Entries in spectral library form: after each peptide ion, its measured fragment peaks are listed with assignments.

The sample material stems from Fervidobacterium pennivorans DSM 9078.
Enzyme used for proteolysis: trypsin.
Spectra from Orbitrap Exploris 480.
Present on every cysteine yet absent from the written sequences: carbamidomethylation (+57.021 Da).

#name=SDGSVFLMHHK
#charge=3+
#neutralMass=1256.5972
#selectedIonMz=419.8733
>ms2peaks
120.081 13 immonium F
123.989 3
128.107 1
129.102 9 y1-H2O
130.086 4 y1-NH3
131.081 4
136.076 4
145.061 2
147.113 7 y1
156.077 1
157.061 17
159.113 3
173.056 2
175.071 9 a2
175.121 3
178.053 2
185.092 2
187.144 1
192.014 2
192.999 2
200.139 2
203.066 8 b2
203.100 1
210.025 100
218.150 9
219.149 2
226.119 5 int. GSV-H2O
226.547 4
233.165 2
235.634 1
242.078 3 b3-H2O
244.129 2 int. GSV
247.146 1
256.129 2
260.088 4 b3
266.161 5 y2-H2O
275.125 4
284.171 9 y2
307.145 3
319.200 2
329.110 1 b4-H2O
341.145 2
342.663 2
358.209 3
376.218 1
382.191 2 int. LMH
402.237 2
406.169 1
406.714 3 y6++
460.289 2
491.257 1 y8-NH3++
501.267 1
519.259 2
529.261 2 int. FLMH
534.264 2 y4-H2O
552.270 6 y4
638.324 1
665.356 6 y5
666.346 3
684.328 1
726.369 3
794.405 1
812.422 10 y6
911.488 1 y7
Chance of being right: 0.99

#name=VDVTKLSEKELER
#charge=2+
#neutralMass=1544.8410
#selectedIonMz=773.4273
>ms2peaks
129.102 47
133.043 3
136.076 4
171.112 4
175.119 21 y1
178.053 3
181.775 3
185.167 3
187.108 6 a2
201.123 8 int. VT
211.144 3
212.140 5 int. TK-H2O
215.103 27 b2
226.553 67
230.150 34 int. TK
258.092 3
260.040 7
262.150 11
274.189 4
314.169 16 b3
316.151 8 int. DVT
329.220 3 int. VTK
330.166 4 int. LSE
397.207 7 b4-H2O
415.217 20 b4
417.245 10 y3
444.280 6
499.230 5
531.064 3
531.274 8
543.312 5 b5
546.288 8 y4
557.324 4
557.806 3 y9-NH3++
566.321 18 y9++
607.839 3 y10-H2O++
611.306 4
616.847 34 y10++
638.384 6 b6-H2O
656.398 20 b6
657.390 7
657.875 4
662.846 3
666.379 34 y11++
674.382 17 y5
723.891 12 y12++
743.442 3
764.420 11 p-H2O++
764.921 14 p-NH3++
803.426 15 y6
872.448 5 y7-H2O
873.452 7
890.456 100 y7
951.084 3
985.548 6
986.531 5
1003.540 88 y8
1131.640 28 y9
1232.679 26 y10
1332.767 4
1371.762 3
Chance of being right: 0.99